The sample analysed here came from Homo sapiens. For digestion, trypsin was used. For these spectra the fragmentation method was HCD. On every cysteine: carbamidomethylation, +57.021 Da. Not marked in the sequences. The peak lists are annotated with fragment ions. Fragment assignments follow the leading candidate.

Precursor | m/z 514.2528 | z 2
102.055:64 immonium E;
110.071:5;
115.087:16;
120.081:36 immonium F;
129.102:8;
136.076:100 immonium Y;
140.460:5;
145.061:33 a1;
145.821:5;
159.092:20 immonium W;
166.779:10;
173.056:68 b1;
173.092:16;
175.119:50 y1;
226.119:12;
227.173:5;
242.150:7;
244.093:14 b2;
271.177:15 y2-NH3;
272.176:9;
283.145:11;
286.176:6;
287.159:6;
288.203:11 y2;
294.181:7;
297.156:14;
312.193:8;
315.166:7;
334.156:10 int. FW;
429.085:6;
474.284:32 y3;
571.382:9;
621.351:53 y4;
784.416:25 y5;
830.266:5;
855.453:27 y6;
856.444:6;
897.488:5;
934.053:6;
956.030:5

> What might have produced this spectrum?
  [+43.0058]-EAYFWLR [almost certain]

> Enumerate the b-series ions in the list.
b1 and b2.